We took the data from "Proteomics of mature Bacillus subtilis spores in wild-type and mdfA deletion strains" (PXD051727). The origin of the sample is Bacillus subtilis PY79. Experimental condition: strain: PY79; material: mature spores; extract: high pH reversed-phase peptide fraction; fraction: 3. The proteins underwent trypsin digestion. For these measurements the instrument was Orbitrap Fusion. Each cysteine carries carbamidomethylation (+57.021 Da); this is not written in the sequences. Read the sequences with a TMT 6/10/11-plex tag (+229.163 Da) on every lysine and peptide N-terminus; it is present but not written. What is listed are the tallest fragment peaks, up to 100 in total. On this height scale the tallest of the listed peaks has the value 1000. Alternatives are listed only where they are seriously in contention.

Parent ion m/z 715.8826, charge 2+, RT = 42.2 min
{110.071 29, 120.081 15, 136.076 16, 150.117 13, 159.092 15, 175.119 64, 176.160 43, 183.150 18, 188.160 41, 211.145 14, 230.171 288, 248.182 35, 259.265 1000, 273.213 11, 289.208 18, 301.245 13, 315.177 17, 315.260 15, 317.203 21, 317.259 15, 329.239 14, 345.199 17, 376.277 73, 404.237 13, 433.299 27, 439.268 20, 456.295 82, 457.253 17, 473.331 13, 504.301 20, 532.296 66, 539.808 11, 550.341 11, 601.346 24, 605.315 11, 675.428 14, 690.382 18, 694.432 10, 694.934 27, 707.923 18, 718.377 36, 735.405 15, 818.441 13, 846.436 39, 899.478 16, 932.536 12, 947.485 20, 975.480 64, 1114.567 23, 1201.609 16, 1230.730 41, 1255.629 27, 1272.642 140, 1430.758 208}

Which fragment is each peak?
intact tag = 230.171, precursor+ = 1430.758, y_4+ = 456.295, b_3+ = 532.296, b_6+ = 975.480, y_1+ = 175.119, b_5+ = 846.436, b_4+ = 718.377, y_9+ = 1114.567, b_1+ = 317.203, y_4-NH3+ = 439.268, a_3+ = 504.301, a_6+ = 947.485, a_1+ = 289.208, a_4+ = 690.382, y_7+ = 899.478, imm. W = 159.092, a_5+ = 818.441, b_2+ = 404.237

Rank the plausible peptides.
1. SSQWQEPLAR (0.99)

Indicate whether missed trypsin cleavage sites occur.
Missed cleavages: none.

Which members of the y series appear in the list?
y1, y4, y7 and y9.

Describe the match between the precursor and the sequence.
Theoretical m/z 715.8831; mass error -0.7 ppm.